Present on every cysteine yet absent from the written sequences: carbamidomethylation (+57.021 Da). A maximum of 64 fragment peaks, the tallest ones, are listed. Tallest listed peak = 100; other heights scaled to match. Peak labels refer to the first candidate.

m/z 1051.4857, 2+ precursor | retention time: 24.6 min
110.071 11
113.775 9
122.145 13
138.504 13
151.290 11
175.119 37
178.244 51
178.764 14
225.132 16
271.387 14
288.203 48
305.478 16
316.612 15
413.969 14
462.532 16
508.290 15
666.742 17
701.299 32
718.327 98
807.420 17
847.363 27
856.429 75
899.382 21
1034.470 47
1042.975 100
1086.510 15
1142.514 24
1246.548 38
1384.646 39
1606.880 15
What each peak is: 175.12 [y_1], 288.20 [y_2], 856.43 [y_7], 1142.51 [y_10], 1384.65 [y_12], 718.33 [b_6], 847.36 [b_7], 1246.55 [b_11], 701.30 [b_6-NH3], 899.38 [b_16-NH3^2+], 1042.98 [precursor-NH3^2+], 110.07 [Imm-H]
ID: RFNNADELGNDNHSTEIR (high, 90%)
Precursor mass error: -0.2 ppm; Intensity explained: 63%; Bonds covered: 6 of 17; Measured neutral mass: 2100.957 Da

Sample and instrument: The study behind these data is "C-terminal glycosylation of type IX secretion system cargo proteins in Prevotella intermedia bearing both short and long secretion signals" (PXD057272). Biological source: Prevotella intermedia ATCC 25611 = DSM 20706. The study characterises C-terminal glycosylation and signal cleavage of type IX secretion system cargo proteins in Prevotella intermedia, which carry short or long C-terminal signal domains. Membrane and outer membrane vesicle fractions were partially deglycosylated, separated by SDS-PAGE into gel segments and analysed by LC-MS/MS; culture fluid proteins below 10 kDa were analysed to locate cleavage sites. Sample details: strain: ATCC 25611; medium: brain-heart infusion and tryptic soy broth with hemin, vitamin K and cysteine; time: 24 h growth. Proteolytic enzyme: trypsin. The peptides were measured on Orbitrap Fusion Lumos.